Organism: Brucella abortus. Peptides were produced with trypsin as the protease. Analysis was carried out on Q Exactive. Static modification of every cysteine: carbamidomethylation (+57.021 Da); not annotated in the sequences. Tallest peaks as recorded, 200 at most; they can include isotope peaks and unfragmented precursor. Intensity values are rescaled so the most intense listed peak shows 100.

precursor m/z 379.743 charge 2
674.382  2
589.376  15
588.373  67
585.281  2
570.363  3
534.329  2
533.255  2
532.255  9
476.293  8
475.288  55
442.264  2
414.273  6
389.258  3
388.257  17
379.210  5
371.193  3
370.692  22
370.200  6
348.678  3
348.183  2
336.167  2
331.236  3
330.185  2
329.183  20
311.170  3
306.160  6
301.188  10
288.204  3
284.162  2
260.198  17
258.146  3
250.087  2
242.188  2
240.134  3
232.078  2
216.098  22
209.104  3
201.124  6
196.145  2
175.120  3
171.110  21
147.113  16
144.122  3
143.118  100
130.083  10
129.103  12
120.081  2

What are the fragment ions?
{"147.11": "y1", "260.20": "y2", "331.24": "y3", "388.26": "y4", "475.29": "y5", "588.37": "y6", "171.11": "b2", "129.10": "y1-18", "242.19": "y2-18", "570.36": "y6-18", "143.12": "a2", "201.12": "int LS", "216.10": "int SGA", "240.13": "int LSG-18", "258.15": "int LSG", "329.18": "int LSGA", "144.12": "a2 isotope", "330.19": "int LSGA isotope", "389.26": "y4 isotope", "476.29": "y5 isotope", "589.38": "y6 isotope"}

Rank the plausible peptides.
1. GLLSGALK (confidence 0.99)

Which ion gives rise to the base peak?
mz=143.118; ion=a2; description=the first 2 residues (GL), charge 1+, minus CO

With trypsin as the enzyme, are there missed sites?
No, none.

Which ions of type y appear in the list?
y1, y2, y3, y4, y5 and y6.

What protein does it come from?
Translocation and assembly module TamB C-terminal domain-containing protein (BruAb1_0049, Q57FW7), residues 742 to 749.